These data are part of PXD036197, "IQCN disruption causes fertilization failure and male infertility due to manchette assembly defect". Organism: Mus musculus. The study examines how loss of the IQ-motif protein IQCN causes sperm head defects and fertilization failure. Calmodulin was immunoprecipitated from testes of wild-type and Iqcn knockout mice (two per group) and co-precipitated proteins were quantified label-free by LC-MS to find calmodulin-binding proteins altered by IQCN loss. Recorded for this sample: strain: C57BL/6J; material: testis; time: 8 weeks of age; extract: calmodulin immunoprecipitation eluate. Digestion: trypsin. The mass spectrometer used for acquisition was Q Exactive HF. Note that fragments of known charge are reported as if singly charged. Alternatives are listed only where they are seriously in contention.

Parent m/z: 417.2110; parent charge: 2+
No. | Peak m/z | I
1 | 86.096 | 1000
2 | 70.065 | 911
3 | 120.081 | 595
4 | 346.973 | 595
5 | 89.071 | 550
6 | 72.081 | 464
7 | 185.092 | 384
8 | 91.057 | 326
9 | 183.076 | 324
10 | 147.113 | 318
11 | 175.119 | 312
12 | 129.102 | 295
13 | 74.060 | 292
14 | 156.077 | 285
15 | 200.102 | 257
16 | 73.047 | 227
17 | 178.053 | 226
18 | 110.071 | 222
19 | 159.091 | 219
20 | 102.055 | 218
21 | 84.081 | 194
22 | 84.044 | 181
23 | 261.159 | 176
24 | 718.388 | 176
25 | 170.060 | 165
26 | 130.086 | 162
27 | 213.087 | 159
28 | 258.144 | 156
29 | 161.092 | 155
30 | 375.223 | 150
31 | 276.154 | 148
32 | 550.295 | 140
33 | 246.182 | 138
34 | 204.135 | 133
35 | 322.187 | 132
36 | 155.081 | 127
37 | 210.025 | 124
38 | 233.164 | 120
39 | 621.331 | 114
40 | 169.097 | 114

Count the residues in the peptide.
Number of residues: 7.

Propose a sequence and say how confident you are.
DPAEVFR, 0.95

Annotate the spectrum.
70.07 → Imm-P
72.08 → Imm-V
84.04 → Imm-E-H2O
102.06 → Imm-E
120.08 → Imm-F
175.12 → y1
185.09 → a2
213.09 → b2
322.19 → y2
550.30 → y4
621.33 → y5
718.39 → y6

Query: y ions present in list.
y1, y2, y4, y5 and y6.

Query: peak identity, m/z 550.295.
The m/z 550.295 peak is y4, meaning the last 4 residues (EVFR), charge 1+.

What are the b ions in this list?
b2.